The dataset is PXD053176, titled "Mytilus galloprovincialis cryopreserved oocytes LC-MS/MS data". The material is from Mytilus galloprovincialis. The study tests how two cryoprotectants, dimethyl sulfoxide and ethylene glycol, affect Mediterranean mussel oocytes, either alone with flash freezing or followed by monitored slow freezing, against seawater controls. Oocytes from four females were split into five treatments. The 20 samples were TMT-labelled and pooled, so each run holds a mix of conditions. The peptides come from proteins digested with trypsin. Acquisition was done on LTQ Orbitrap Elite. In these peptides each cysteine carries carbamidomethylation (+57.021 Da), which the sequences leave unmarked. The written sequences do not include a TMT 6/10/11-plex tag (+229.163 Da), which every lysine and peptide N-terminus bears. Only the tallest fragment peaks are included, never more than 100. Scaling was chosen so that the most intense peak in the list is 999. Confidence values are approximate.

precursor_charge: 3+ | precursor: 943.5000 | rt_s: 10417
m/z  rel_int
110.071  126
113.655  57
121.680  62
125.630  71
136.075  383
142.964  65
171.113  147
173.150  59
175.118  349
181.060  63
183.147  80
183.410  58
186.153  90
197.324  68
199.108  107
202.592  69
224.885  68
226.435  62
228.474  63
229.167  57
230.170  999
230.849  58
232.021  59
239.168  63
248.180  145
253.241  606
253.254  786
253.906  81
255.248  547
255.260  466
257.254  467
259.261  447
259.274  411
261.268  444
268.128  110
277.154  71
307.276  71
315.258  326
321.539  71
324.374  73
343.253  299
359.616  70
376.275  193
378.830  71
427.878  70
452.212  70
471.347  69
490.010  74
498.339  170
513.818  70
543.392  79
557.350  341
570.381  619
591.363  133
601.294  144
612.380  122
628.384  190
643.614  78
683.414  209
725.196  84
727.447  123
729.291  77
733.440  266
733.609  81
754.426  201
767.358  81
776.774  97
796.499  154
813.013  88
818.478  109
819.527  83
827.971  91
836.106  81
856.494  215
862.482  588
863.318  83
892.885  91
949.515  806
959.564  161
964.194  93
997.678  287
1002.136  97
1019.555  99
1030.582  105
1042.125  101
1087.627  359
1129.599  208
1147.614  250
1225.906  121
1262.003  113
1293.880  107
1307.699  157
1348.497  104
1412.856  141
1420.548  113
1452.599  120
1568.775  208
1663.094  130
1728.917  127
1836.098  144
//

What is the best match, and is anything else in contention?
IGVAYESPTICTGYGAYIANPLLR
Match probability: 99%

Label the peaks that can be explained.
175.118	y1
498.339	y4
612.380	y5
683.414	y6
796.499	y7
959.564	y8
1087.627	y10
1307.699	y12
1568.775	y14
343.253	b1
570.381	b4
733.440	b5
862.482	b6
949.515	b7
1147.614	b9
1129.599	b9-H2O
315.258	a1
471.347	a3
136.075	Imm-Y
230.170	cleaved tag
Probably mixed in: IVDAVEYLYSQK, charge 2, m/z 943.54; its peaks: y1 376.275, b3 557.350, y3 591.363, b4 628.384, b5 727.447, y4 754.426, b6 856.494, b7 1019.555